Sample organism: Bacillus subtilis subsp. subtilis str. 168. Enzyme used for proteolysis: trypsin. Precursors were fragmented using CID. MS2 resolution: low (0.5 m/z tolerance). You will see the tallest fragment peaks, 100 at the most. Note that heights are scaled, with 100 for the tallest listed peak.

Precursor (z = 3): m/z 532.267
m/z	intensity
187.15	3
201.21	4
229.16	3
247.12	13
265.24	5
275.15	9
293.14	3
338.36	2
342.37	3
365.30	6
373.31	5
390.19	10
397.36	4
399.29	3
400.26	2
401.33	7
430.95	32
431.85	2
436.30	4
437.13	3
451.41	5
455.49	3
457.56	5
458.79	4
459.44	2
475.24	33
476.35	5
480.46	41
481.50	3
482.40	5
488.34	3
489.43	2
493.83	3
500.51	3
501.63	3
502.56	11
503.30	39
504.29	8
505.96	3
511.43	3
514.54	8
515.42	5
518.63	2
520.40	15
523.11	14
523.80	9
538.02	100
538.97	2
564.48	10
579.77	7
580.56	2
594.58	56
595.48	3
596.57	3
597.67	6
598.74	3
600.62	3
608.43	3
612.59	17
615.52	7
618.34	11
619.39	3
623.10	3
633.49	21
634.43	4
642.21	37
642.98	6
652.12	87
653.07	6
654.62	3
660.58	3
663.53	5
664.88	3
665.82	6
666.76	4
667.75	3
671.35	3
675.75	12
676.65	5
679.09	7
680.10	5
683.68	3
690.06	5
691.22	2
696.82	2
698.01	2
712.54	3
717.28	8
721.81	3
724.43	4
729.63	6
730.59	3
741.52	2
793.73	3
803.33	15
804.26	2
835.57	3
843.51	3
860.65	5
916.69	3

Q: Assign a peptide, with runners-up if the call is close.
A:
1) EYDIDVMNLQRAK (confidence 99%)

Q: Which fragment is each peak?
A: 502.56 = y4 | 430.95 = y7++ | 480.46 = y8++ | 538.02 = y9++ | 594.58 = y10++ | 652.12 = y11++ | 293.14 = b2 | 275.15 = b2-H2O | 390.19 = b3-H2O | 503.30 = b4-H2O | 618.34 = b5-H2O | 504.29 = b4-H2O isotope | 619.39 = b5-H2O isotope

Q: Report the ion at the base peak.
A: The annotation at m/z 538.02 is y9++, which stands for the last 9 residues (DVMNLQRAK), charge 2+.

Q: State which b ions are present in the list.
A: b2.

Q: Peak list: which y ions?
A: y4, y7, y8, y9, y10 and y11.

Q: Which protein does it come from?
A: NADH dehydrogenase (ahpF, P42974), residues 275 to 287.